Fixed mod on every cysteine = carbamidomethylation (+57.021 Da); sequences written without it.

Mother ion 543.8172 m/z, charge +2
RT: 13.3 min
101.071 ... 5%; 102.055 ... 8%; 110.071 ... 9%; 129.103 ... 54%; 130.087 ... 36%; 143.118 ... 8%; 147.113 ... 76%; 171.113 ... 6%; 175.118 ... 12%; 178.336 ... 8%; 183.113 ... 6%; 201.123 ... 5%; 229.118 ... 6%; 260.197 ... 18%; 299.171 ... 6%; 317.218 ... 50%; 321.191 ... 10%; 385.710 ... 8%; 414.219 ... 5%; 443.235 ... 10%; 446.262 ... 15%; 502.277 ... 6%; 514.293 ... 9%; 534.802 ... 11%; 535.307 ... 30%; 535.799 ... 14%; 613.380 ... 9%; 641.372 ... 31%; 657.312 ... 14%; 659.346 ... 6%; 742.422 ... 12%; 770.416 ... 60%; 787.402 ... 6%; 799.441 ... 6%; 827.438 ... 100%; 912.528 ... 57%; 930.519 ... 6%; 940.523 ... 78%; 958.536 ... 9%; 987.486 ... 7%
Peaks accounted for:
- 147.113: y1
- 260.197: y2
- 317.218: y3
- 446.262: y4
- 930.519: y9
- 443.235: b4
- 641.372: b6
- 321.191: b6^2
- 770.416: b7
- 385.710: b7^2
- 827.438: b8
- 414.219: b8^2
- 940.523: b9
- 129.103: y1-H2O
- 130.087: y1-NH3
- 912.528: y9-H2O
- 613.380: a6
- 742.422: a7
- 799.441: a8
- 535.307: precursor-NH3^2
- 143.118: int. AV-CO
- 171.113: int. AV
- 201.123: int. VE-CO
- 229.118: int. VE
- 299.171: int. QAV
- 101.071: immonium Q
- 102.055: immonium E
Call: RSQAVVEGLK [very high]
Molecular formula: C46H83N15O15
Precursor mass error: +0.5 ppm
Explained intensity: 86%
Bonds covered: 6 of 9
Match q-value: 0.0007
Organism: Vibrio cholerae
Order taken from the database: S2-A4

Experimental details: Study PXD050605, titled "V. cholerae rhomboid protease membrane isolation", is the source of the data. The sample is from Vibrio cholerae O1 biovar El Tor str. N16961. Conditions of this sample: strain: N16961; material: membrane fraction; fraction: gel band 10. The protease used was trypsin. MS instrument: Orbitrap Fusion Lumos.